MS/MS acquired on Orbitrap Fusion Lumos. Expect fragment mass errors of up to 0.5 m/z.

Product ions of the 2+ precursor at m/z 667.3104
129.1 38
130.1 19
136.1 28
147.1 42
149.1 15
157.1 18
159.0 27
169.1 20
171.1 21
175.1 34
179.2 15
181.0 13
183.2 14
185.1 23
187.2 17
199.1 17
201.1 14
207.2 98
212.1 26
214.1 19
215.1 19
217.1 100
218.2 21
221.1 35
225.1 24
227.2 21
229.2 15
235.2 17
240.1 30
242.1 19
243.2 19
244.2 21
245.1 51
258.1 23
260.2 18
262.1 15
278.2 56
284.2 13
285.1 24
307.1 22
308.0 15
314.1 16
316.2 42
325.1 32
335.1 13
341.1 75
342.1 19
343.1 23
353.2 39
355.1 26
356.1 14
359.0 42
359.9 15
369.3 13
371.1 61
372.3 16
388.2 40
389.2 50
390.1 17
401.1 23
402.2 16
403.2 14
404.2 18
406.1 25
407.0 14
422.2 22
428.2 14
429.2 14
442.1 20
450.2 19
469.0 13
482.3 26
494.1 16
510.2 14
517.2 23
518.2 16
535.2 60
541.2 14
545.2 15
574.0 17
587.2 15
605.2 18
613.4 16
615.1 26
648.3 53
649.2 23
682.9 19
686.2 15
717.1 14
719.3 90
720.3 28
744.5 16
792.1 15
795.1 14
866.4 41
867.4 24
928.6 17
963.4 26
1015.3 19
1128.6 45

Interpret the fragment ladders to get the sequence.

The neutral mass of the precursor (m/z 667.3104, 2+) is 1332.606 Da.

y fragments, read from the C-terminus, starting with one water and one proton (19.018):
y1 147.1: +128.1 = K/Q
y2 278.2: +131.1 = M
y3 406.1: +127.9 = K/Q
y4 535.2: +129.1 = E
y5 648.3: +113.1 = L/I
y6 719.3: +71.0 = A
y7 866.4: +147.1 = F
y8 963.4: +97.0 = P
What is left from the last y ion to MH+: 370.2 = a gap, not read here

Start at 1.007 (a proton) and follow the b series from the N-terminus:
b2 227.2: +226.2 = a gap consistent with E + P, or L/I + L/I
b3 284.2: +57.0 = G
b4 371.1: +86.9 = S
b6 615.1: +244.0 = a gap consistent with D + E, or F + P, or L/I + M, or M(+15.99) + P
b7 686.2: +71.1 = A

Combined: <gap 226.2>GSPFALE(K/Q)M(K/Q). These steps give only the mass of each gap. Read L as L or I.

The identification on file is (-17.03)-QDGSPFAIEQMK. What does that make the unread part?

- (-17.03)-QD: calculated 226.059, observed 226.2
Peptide mass: 1332.602 Da (calculated).

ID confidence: secure, 99%
Annotation:
y1-H2O	129.1
y1	147.1
a2	199.1
b2	227.2
y2-H2O	260.2
y2	278.2
b3	284.2
a4	343.1
b4-H2O	353.2
b4	371.1
b4+i	372.3
y3-H2O	388.2
y3	406.1
b5-H2O	450.2
y8^2	482.3
y4	535.2
b6	615.1
y5	648.3
y5+i	649.2
b7	686.2
y6	719.3
y6+i	720.3
y7	866.4
y7+i	867.4
y8	963.4